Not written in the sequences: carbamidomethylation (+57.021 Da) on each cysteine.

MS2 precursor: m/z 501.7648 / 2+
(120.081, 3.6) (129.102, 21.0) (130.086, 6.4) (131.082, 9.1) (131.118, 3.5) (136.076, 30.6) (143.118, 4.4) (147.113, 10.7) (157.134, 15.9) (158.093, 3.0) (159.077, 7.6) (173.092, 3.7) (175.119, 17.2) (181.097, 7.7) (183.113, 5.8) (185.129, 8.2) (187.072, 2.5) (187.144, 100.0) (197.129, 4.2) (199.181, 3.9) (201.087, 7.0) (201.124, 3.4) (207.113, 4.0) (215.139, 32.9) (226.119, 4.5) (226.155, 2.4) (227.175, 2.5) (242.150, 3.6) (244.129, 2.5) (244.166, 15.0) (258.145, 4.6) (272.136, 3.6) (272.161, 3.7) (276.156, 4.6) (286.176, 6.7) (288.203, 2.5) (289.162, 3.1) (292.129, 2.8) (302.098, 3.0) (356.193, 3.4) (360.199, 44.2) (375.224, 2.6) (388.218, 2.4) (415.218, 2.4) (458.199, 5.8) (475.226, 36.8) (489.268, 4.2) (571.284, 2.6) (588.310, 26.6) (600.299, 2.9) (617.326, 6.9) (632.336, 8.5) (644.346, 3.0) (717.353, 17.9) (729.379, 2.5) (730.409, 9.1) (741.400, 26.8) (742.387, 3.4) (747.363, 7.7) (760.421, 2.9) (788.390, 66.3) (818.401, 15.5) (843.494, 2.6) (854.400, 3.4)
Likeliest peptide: TLAEIN(+0.98)ANR
Estimated confidence: almost certain, 99%
Mass error: +0.9 ppm; Intensity explained: 60%; Bond coverage: 7 of 8; Protein: Cytoplasmic dynein 1 intermediate chain 2 (DYNC1I2, Q13409); Species: Homo sapiens; Order taken from the database: T1-L2
Peak assignments:
  175.12 y1
  289.16 y2
  360.20 y3
  475.23 y4
  588.31 y5
  717.35 y6
  788.39 y7
  215.14 b2
  286.18 b3
  415.22 b4
  158.09 y1-NH3
  272.14 y2-NH3
  458.20 y4-NH3
  571.28 y5-NH3
  197.13 b2-H2O
  187.14 a2
  157.13 int(LA-CO)
  159.08 int(N(+0.98)A-CO)
  173.09 int(AE-CO)
  185.13 int(LA)
  187.07 int(N(+0.98)A)
  201.09 int(AE)

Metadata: Derived from Homo sapiens. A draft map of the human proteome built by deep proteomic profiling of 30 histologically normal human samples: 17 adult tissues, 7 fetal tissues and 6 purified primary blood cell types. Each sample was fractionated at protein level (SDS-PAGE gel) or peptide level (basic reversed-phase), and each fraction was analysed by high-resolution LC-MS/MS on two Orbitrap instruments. Sample conditions: clinical group: histologically normal; time: adult; material: testis; extract: basic reversed-phase peptide fractionation; method: basic reversed-phase fractionation, LTQ Orbitrap Elite; fraction: 19. Digestion: trypsin. Fragment ions were generated by HCD.